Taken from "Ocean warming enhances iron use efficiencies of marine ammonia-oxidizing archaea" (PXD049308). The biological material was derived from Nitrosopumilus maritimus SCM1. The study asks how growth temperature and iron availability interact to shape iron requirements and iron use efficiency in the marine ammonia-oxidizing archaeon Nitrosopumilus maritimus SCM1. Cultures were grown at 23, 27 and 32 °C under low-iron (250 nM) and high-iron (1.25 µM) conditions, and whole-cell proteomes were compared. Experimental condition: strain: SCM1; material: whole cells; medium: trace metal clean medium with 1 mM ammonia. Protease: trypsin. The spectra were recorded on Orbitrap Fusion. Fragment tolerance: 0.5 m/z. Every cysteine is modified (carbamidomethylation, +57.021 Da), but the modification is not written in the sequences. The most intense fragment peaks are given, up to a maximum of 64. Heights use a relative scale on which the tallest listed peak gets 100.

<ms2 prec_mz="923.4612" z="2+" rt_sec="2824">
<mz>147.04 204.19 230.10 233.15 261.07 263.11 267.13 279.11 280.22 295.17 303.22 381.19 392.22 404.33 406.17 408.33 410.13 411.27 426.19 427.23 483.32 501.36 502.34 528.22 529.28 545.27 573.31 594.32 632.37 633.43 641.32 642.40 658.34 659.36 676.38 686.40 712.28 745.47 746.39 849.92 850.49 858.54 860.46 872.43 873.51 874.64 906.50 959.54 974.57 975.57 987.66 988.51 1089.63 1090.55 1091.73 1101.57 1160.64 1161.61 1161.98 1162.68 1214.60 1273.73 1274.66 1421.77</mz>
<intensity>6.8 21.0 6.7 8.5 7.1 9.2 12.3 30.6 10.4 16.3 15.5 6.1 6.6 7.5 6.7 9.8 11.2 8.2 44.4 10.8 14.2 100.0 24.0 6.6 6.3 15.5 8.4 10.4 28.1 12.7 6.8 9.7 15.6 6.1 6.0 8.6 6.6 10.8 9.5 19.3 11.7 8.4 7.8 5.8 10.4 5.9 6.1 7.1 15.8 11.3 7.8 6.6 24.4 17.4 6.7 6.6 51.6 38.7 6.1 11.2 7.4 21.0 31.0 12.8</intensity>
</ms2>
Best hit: YDFFLADTQIMPTVGK
Confidence: 0.99
Modified residues: none
Intensity explained: 66%
Taxon: Nitrosopumilus maritimus
Observed mass: 1844.908 Da
Residues whose order the peaks leave open: Y1-D2
Explained peaks:
| m/z | ion |
|---|---|
| 501.36 | y5 |
| 1160.64 | y11 |
| 426.19 | b3 |
| 1161.61 | y11 M+1 |
| 279.11 | b2 |
| 632.37 | y6 |
| 1089.63 | y10 |
| 502.34 | y5 M+1 |
| 1273.73 | y12 |
| 204.19 | y2 |
| 1090.55 | y10 M+1 |
| 974.57 | y9 |
| 658.34 | a5 |
| 303.22 | y3 |
| 545.27 | a4 or y10^2+ |
| 483.32 | y5-H2O |
| 633.43 | y6 M+1 |
| 975.57 | y9 M+1 |
| 427.23 | b3 M+1 |
| 745.47 | y7 |
| 873.51 | y8 |
| 408.33 | b3-H2O |
| 686.40 | b5 |
| 573.31 | b4 |
| 404.33 | y4 |
| 1214.60 | b10 |
| 261.07 | b2-H2O |
| 147.04 | y1 |
| 1101.57 | b9 |
| 874.64 | y8 M+1 |
| 872.43 | b7 |